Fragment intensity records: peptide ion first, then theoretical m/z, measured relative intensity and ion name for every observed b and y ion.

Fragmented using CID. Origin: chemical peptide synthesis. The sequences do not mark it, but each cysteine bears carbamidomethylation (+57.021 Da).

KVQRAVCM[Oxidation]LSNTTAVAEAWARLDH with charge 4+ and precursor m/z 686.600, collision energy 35
• 195.1273   1% b5^3
• 228.1501   2% b6^3
• 228.1707   2% b2
• 271.1037   5% y2
• 281.4937   1% b7^3
• 290.1523   1% y7^3
• 292.1874   2% b5^2
• 306.1666   3% y5^2
• 333.1665   2% y8^3
• 341.7216   3% b6^2
• 356.2292   3% b3
• 368.2002   2% b9^3
• 384.1878   8% y3
• 389.8683   2% y10^3
• 397.2108   3% b10^3
• 399.2063   12% y6^2
• 413.5474   6% y11^3
• 421.7369   6% b7^2
• 434.7249   24% y7^2
• 435.2252   24% b11^3
• 447.2299   2% y12^3
• 468.9077   7% b12^3
• 495.2546   6% b8^2
• 499.2462   15% y8^2
• 502.5903   4% b13^3
• 512.3303   5% b4
• 526.2693   9% b14^3
• 534.7647   27% y9^2
• 540.2889   19% y4
• 551.7966   17% b9^2
• 559.2921   5% b15^3
• 582.9712   20% b16^3
• 583.3674   20% b5
• 584.2989   21% y10^2
• 585.6322   7% y16^3
• 595.3126   25% b10^2
• 611.3260   45% y5
• 619.8174   19% y11^2
• 652.3341   25% b11^2
• 682.4359   1% b6
• 687.9875   1% y18^3
• 702.8580   19% b12^2
• 720.8651   17% y13^2
• 721.0104   17% y19^3
• 735.3699   5% b20^3
• 744.6894   24% y20^3
• 753.3818   28% b13^2
• 777.8866   23% y14^2
• 787.4036   35% b21^3
• 788.9003   100% b14^2
• 796.7231   9% y21^3
• 797.4053   63% y6
• 821.4026   56% y15^2
• 825.0983   21% b22^3
• 838.4346   58% b15^2
• 839.4093   87% y22^3
• 842.4665   29% b7
• 863.4406   96% b23^3
• 868.4424   39% y7
• 872.4321   97% y23^3
• 873.9531   44% b16^2
• 877.9446   21% y16^2
• 938.4744   31% b17^2
• 951.4623   24% y17^2
• 973.9930   31% b18^2
• 989.5019   4% b8
• 997.4850   26% y8
• 1031.4777   7% y18^2
• 1067.0326   5% b19^2
• 1068.5221   26% y9
• 1081.0118   1% y19^2
• 1102.5511   6% b20^2
• 1102.5859   6% b9
• 1116.5304   1% y20^2
• 1167.5906   6% y10
• 1189.6180   2% b10
• 1194.5809   1% y21^2
• 1238.6277   4% y11
• 1258.6102   1% y22^2
• 1294.6572   1% b23^2
• 1303.6609   2% b11
• 1339.6753   1% y12
• 1404.7086   1% b12
• 1440.7230   1% y13
• 1505.7563   1% b13
• 1576.7935   1% b14

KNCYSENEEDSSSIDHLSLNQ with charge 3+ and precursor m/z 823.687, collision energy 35
• 243.1452   2% b2
• 261.1194   21% y2
• 327.1392   1% b5^2
• 356.1928   9% y6^2
• 374.2034   22% y3
• 403.1758   2% b3
• 448.6820   2% b7^2
• 461.2354   12% y4
• 470.2484   4% y8^2
• 513.2033   6% b8^2
• 513.7643   6% y9^2
• 557.2804   7% y10^2
• 566.2391   7% b4
• 574.3195   6% y5
• 577.7245   4% b9^2
• 635.2380   14% b10^2
• 653.2712   7% b5
• 658.3099   10% y12^2
• 678.7541   21% b11^2
• 711.3784   8% y6
• 722.2701   22% b12^2
• 722.8312   22% y13^2
• 765.7861   16% b13^2
• 782.3138   14% b6
• 787.3525   35% y14^2
• 826.4053   1% y7
• 844.3739   8% y15^2
• 879.8416   8% b15^2
• 896.3567   6% b7
• 939.4894   10% y8
• 948.3710   25% b16^2
• 952.4113   5% y17^2
• 1004.9131   100% b17^2
• 1025.3993   9% b8
• 1026.5215   22% y9
• 1113.5535   12% y10
• 1113.9583   12% y19^2
• 1154.4419   20% b9
• 1170.9797   5% y20^2
• 1200.5854   3% y11
• 1269.4689   5% b10
• 1315.6124   7% y12
• 1356.5009   3% b11
• 1443.5328   5% b12
• 1444.6550   4% y13
• 1687.7406   1% y15
• 1758.6759   1% b15

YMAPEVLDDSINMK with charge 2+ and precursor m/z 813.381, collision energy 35
• 278.1533   1% y2
• 295.1111   14% b2
• 366.1482   14% b3
• 392.1962   5% y3
• 463.2010   1% b4
• 468.2288   1% y8^2
• 505.2803   1% y4
• 517.7630   1% y9^2
• 582.2842   1% y10^2
• 592.2435   9% b5
• 592.3123   9% y5
• 630.8107   100% y11^2
• 666.3292   76% y12^2
• 691.3120   15% b6
• 707.3392   9% y6
• 731.8494   2% y13^2
• 804.3961   13% b7
• 822.3662   22% y7
• 919.4230   5% b8
• 935.4503   34% y8
• 1034.4500   16% b9
• 1034.5187   16% y9
• 1121.4819   1% b10
• 1163.5613   4% y10
• 1234.5660   3% b11
• 1260.6140   89% y11
• 1331.6511   29% y12
• 1348.6089   2% b12
• 1462.6917   1% y13
• 1479.6494   2% b13

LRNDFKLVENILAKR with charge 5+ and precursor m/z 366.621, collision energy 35
• 135.5999   1% b2^2
• 175.1190   5% y1
• 187.6292   2% y3^2
• 192.6213   2% b3^2
• 238.8255   1% y6^3
• 244.1712   10% y4^2
• 250.1348   15% b4^2
• 258.8134   1% b6^3
• 270.1924   10% b2
• 281.8398   6% y7^3
• 296.5081   6% b7^3
• 300.7132   12% y5^2
• 303.2139   5% y2
• 314.8625   18% y8^3
• 323.6690   5% b5^2
• 329.5309   5% b8^3
• 352.5573   12% y9^3
• 357.7347   71% y6^2
• 374.2510   11% y3
• 384.2354   10% b3
• 387.7165   4% b6^2
• 395.2556   20% y10^3
• 410.5594   2% b10^3
• 422.2560   100% y7^2
• 444.2585   80% b7^2
• 444.2784   80% y11^3
• 448.2541   2% b11^3
• 471.7902   15% y8^2
• 482.6207   14% y12^3
• 485.9488   8% b12^3
• 487.3351   12% y4
• 493.7927   23% b8^2
• 499.2623   7% b4
• 509.6278   2% b13^3
• 520.6350   12% y13^3
• 528.3322   11% y9^2
• 558.3140   7% b9^2
• 592.3797   1% y10^2
• 600.4191   1% y5
• 615.3355   7% b10^2
• 646.3307   3% b5
• 671.8775   1% b11^2
• 728.4196   1% b12^2
• 774.4257   1% b6
• 858.4994   1% y14^2

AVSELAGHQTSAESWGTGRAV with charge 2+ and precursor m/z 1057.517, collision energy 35
• 345.2245   1% y3
• 387.1874   3% b4
• 402.2459   10% y4
• 500.2715   4% b5
• 503.2936   7% y5
• 517.2567   1% y10^2
• 541.2673   1% b11^2
• 560.3151   48% y6
• 571.3086   4% b6
• 611.2966   1% y12^2
• 628.3301   4% b7
• 675.3259   2% y13^2
• 743.8553   15% y14^2
• 746.3944   32% y7
• 765.3890   45% b8
• 772.3660   11% y15^2
• 777.8628   1% b15^2
• 806.3735   2% b16^2
• 807.8846   18% y16^2
• 833.4265   97% y8
• 864.4266   33% y17^2
• 885.4081   1% b18^2
• 893.4476   59% b9
• 928.9479   11% y18^2
• 962.4690   39% y9
• 963.4587   78% b19^2
• 972.4639   64% y19^2
• 994.4952   28% b10
• 998.9772   52% b20^2
• 1021.9982   3% y20^2
• 1033.5061   39% y10
• 1081.5272   10% b11
• 1120.5382   60% y11
• 1152.5643   15% b12
• 1221.5858   100% y12
• 1281.6069   53% b13
• 1349.6444   94% y13
• 1368.6390   14% b14
• 1486.7034   43% y14
• 1543.7249   90% y15
• 1554.7183   22% b15
• 1611.7397   6% b16
• 1614.7620   35% y16
• 1712.7875   7% b17
• 1727.8459   3% y17
• 1769.8090   1% b18
• 1856.8885   1% y18
• 1943.9205   1% y19

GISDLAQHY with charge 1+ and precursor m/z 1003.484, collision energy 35
• 319.1401   14% y2
• 373.1718   2% b4
• 447.1987   5% y3
• 486.2558   4% b5
• 518.2358   12% y4
• 557.2930   8% b6
• 631.3198   21% y5
• 685.3515   10% b7
• 746.3468   7% y6
• 822.4105   100% b8
• 833.3788   20% y7
• 946.4629   1% y8

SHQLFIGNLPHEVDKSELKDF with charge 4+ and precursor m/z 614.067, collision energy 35
• 205.1077   1% y3^2
• 225.0982   19% b2
• 281.1132   5% y2
• 289.4921   1% y7^3
• 307.1583   2% b5^2
• 326.1711   2% y5^2
• 353.1568   11% b3
• 360.8572   5% y9^3
• 363.7003   6% b6^2
• 369.6871   3% y6^2
• 392.2110   4% b7^2
• 409.2082   7% y3
• 433.7346   7% y7^2
• 449.2325   14% b8^2
• 449.5577   14% y11^3
• 458.5702   9% b12^3
• 466.2408   17% b4
• 481.9087   30% y12^3
• 491.2480   2% y8^2
• 491.5930   8% b13^3
• 505.7745   16% b9^2
• 519.6033   5% y13^3
• 522.2922   21% y4
• 540.7822   11% y9^2
• 557.6177   21% y14^3
• 572.6337   10% b15^3
• 605.3035   84% y10^2
• 614.3195   1% y16^3
• 644.6585   10% b17^3
• 651.3348   7% y5
• 663.3423   20% y17^3
• 673.8329   12% y11^2
• 682.3532   6% b18^3
• 687.3517   6% b12^2
• 701.0370   21% y18^3
• 722.3594   100% y12^2
• 726.3933   18% b6
• 736.8859   13% b13^2
• 738.3668   56% y6
• 743.7232   42% y19^3
• 763.3939   50% b20^3
• 778.9014   9% y13^2
• 783.4148   9% b7
• 789.4095   9% y20^3
• 794.3994   15% b14^2
• 835.9229   19% y14^2
• 858.4468   11% b15^2
• 864.4336   70% y15^2
• 866.4618   4% y7
• 897.4577   17% b8
• 920.9756   24% y16^2
• 966.4841   8% b17^2
• 981.4888   2% y8
• 994.5098   15% y17^2
• 1010.5418   8% b9
• 1080.5571   2% y9
• 1087.0736   1% b19^2
• 1107.5946   1% b10
• 1144.5872   1% b20^2
• 1209.5997   2% y10

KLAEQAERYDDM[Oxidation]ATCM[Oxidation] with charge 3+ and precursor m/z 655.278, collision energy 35
• 242.1863   1% b2
• 313.2234   1% b3
• 321.1845   1% b6^2
• 326.0839   15% y2
• 427.1316   8% y3
• 442.2660   1% b4
• 463.7563   3% b8^2
• 498.1687   3% y4
• 545.2880   3% b9^2
• 570.3246   2% b5
• 597.7148   7% y9^2
• 602.8015   11% b10^2
• 641.3617   2% b6
• 645.2041   3% y5
• 660.3149   11% b11^2
• 662.2361   1% y10^2
• 733.8326   19% b12^2
• 760.2310   2% y6
• 761.7840   1% y12^2
• 769.3512   39% b13^2
• 770.4043   8% b7
• 819.8751   80% b14^2
• 826.3053   2% y13^2
• 875.2580   1% y7
• 899.8904   100% b15^2
• 918.3658   3% y15^2
• 926.5054   1% b8
• 1038.3213   1% y8
• 1089.5687   1% b9
• 1194.4224   1% y9
• 1204.5957   1% b10
• 1319.6227   1% b11
• 1537.6952   1% b13

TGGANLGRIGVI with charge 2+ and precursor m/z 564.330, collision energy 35
• 159.0764   1% b2
• 216.0979   3% b3
• 231.1703   4% y2
• 287.1350   4% b4
• 288.1918   3% y3
• 364.1959   1% b8^2
• 364.2449   1% y7^2
• 401.1779   10% b5
• 401.2758   10% y4
• 420.7379   1% b9^2
• 421.2664   1% y8^2
• 449.2487   14% b10^2
• 456.7849   1% y9^2
• 498.7829   100% b11^2
• 514.2620   12% b6
• 557.3770   4% y5
• 571.2834   1% b7
• 614.3984   41% y6
• 727.3846   22% b8
• 727.4825   22% y7
• 840.4686   13% b9
• 841.5254   17% y8
• 897.4901   12% b10
• 912.5625   1% y9
• 969.5840   1% y10
• 996.5585   6% b11
• 1026.6055   1% y11

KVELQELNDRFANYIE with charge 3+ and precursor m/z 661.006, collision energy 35
• 228.1707   1% b2
• 261.1445   2% y2
• 357.2133   1% b3
• 420.7449   1% b7^2
• 424.2078   2% y3
• 470.2973   1% b4
• 477.7664   1% b8^2
• 514.2458   1% y8^2
• 535.2798   1% b9^2
• 538.2507   1% y4
• 571.2673   1% y9^2
• 598.3559   1% b5
• 609.2878   1% y5
• 627.8093   1% y10^2
• 686.8646   1% b11^2
• 722.3832   5% b12^2
• 727.3985   1% b6
• 756.3563   1% y6
• 756.3599   1% y12^2
• 779.4046   14% b13^2
• 812.9019   1% y13^2
• 840.4825   1% b7
• 860.9363   56% b14^2
• 877.4232   1% y14^2
• 912.4574   1% y7
• 917.4783   100% b15^2
• 926.9574   1% y15^2
• 954.5255   1% b8
• 1027.4844   1% y8
• 1069.5524   1% b9
• 1141.5272   1% y9

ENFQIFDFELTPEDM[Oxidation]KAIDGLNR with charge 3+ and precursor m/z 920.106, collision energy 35
• 289.1619   1% y2
• 344.1928   1% y6^2
• 379.7114   1% y7^2
• 391.1612   1% b3
• 402.2459   1% y3
• 459.2674   5% y4
• 517.2766   2% y9^2
• 519.2198   1% b4
• 574.2944   3% y5
• 574.7900   3% y10^2
• 632.3038   4% b5
• 639.3113   1% y11^2
• 687.8377   42% y12^2
• 738.3616   22% y13^2
• 758.4155   2% y7
• 779.3723   1% b6
• 794.9036   12% y14^2
• 859.4249   14% y15^2
• 894.3992   3% b7
• 932.9591   7% y16^2
• 990.4726   27% y17^2
• 1000.9509   1% b16^2
• 1033.5459   2% y9
• 1036.4695   1% b17^2
• 1041.4677   2% b8
• 1064.0068   100% y18^2
• 1093.0116   1% b18^2
• 1120.5488   34% y19^2
• 1148.5729   1% y10
• 1150.5250   3% b19^2
• 1170.5103   1% b9
• 1179.0358   1% b20^2
• 1184.5781   13% y20^2
• 1235.5778   1% b21^2
• 1258.1123   21% y21^2
• 1277.6155   1% y11
• 1283.5942   3% b10
• 1292.5992   1% b22^2
• 1374.6682   1% y12
• 1384.6420   3% b11
• 1475.7158   1% y13
• 1481.6947   1% b12
• 1588.7999   1% y14
• 1610.7373   1% b13
• 1725.7643   1% b14

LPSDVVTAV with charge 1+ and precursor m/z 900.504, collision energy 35
• 290.1711   1% y3
• 298.1761   1% b3
• 389.2395   1% y4
• 413.2031   11% b4
• 488.3079   1% y5
• 512.2715   26% b5
• 603.3348   1% y6
• 611.3399   63% b6
• 690.3668   1% y7
• 712.3876   24% b7
• 783.4247   100% b8
• 787.4196   4% y8